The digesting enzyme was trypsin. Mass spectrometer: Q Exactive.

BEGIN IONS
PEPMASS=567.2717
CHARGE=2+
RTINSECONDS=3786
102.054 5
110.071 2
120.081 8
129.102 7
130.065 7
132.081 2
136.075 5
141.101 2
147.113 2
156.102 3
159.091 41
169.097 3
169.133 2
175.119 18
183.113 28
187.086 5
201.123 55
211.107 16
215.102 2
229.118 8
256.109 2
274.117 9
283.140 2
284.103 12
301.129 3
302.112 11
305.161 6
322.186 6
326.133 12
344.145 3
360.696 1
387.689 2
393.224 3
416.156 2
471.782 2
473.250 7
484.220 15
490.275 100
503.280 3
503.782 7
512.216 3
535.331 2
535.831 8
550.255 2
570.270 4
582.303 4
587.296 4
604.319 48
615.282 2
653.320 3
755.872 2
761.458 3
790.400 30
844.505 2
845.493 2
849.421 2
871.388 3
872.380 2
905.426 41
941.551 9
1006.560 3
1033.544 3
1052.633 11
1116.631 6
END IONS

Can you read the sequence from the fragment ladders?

The precursor, m/z 567.2717 with charge state 2+, has neutral mass 1132.529 Da.

y ladder as read from the C-terminus, with water plus a proton (19.018) as the base:
y1 175.119: +156.101 = R
y2 322.186: +147.067 = F
y3 393.224: +71.038 = A
y4 490.275: +97.051 = P
y5 604.319: +114.044 = N
y6 790.400: +186.081 = W
y7 905.426: +115.026 = D
Going from the last y ion to the whole peptide (MH+): 228.11 = a gap that fits D + L/I, or E + V, or M + P (order open)

b series read N-terminus first; origin at a proton (1.007):
b2 229.118: +228.111 = a gap that fits D + L/I, or E + V, or M + P (order open)
b3 344.145: +115.027 = D

Putting the steps together: {228.111}DWNPAFR. This is not a full sequence.

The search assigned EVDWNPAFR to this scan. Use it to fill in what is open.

EV weighs 228.111, for the gap of 228.111.
The peptide's calculated mass is 1132.530 Da.

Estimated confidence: firm, 99%
Peak assignments:
mz,ion
490.275,y4
201.123,a2
604.319,y5
159.091,imm(W)
905.426,y7
790.400,y6
175.119,y1
211.107,b2-H2O
326.133,b3-H2O
302.112,internal DW
274.117,internal DW-CO
229.118,b2
120.081,imm(F)
473.250,y4-NH3
322.186,y2
305.161,y2-NH3
102.054,a1
587.296,y5-NH3
169.097,internal PA
393.224,y3
301.129,internal WN
344.145,b3
512.216,b4-H2O
141.101,internal PA-CO
416.156,internal DWN
215.102,internal VD
283.140,internal NPA